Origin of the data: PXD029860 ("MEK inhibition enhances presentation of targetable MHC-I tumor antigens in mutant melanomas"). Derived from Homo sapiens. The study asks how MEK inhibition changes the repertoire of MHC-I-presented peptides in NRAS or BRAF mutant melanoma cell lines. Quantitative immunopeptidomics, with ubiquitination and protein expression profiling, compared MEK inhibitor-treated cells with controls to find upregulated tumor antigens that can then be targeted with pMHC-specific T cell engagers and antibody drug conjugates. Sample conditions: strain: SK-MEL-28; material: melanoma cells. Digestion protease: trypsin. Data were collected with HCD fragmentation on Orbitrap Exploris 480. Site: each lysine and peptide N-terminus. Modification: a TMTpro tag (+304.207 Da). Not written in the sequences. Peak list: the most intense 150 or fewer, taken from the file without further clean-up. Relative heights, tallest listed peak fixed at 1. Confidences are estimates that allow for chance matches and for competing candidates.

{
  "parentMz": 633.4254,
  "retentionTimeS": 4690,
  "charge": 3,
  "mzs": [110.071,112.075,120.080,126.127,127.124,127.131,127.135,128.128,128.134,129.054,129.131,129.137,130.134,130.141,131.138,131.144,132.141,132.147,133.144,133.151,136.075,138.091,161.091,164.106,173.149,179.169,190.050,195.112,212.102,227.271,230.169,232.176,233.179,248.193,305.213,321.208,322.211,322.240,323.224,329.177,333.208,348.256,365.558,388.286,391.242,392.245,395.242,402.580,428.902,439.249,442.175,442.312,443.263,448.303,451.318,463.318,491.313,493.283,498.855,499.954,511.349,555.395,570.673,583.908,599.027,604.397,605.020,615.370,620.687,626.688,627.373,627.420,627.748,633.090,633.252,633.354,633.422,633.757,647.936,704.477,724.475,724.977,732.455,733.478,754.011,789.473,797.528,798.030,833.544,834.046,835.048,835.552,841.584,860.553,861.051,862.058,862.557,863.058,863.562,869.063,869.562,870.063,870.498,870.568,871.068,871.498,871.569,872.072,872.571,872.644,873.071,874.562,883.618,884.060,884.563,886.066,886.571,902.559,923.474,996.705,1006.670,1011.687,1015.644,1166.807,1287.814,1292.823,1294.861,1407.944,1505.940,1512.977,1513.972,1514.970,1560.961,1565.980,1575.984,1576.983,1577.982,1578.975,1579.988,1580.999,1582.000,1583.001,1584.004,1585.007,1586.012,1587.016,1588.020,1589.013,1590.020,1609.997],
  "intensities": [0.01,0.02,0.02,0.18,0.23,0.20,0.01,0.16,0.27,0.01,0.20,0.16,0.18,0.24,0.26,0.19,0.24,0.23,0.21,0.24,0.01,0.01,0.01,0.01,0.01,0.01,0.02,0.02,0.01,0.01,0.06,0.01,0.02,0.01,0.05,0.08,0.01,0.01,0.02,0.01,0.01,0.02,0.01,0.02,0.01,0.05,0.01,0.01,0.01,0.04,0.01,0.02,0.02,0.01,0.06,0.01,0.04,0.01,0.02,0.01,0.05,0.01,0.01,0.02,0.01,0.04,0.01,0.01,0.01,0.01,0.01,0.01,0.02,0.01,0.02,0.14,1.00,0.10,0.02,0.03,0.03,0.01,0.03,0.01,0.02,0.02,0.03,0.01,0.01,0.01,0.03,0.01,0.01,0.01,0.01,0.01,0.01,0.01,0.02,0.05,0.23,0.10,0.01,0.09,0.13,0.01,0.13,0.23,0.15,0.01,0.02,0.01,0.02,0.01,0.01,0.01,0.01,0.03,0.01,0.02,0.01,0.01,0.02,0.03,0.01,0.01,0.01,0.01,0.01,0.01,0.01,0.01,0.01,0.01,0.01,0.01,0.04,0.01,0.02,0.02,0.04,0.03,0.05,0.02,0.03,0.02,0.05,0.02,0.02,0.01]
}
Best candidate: SVLQGLLKK
Match confidence: 99%
Runners-up: none
Monoisotopic mass: 1897.2546 Da | Mass error: -0.1 ppm | Cleavages seen: 8 of 8 | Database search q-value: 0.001 | Residues the ladder does not order: none
Explained peaks: y1 = 451.318 | y2 = 883.618 | y2^2 = 442.312 | y3 = 996.705 | y3^2 = 498.855 | y4^2 = 555.395 | y5 = 1166.807 | y5^2 = 583.908 | y6 = 1294.861 | y6^2 = 647.936 | y7 = 1407.944 | y7^2 = 704.477 | y8^2 = 754.011 | b1 = 392.245 | b2 = 491.313 | b3 = 604.397 | b4 = 732.455 | b5 = 789.473 | b6 = 902.559 | b7 = 1015.644 | b8^2 = 724.475 | a2 = 463.318 | a6 = 874.562 | precursor-H2O^3 = 627.420 | precursor^3 = 633.422 | whole tag = 305.213 | tag reporter = 126.127 | tag reporter = 127.124 | tag reporter = 127.131 | tag reporter = 127.135 | tag reporter = 128.128 | tag reporter = 128.134 | tag reporter = 129.131 | tag reporter = 129.137 | tag reporter = 130.134 | tag reporter = 130.141 | tag reporter = 131.138 | tag reporter = 131.144 | tag reporter = 132.141 | tag reporter = 132.147 | tag reporter = 133.144 | tag reporter = 133.151 | precursor^3+i = 633.757 | b8^2+i = 724.977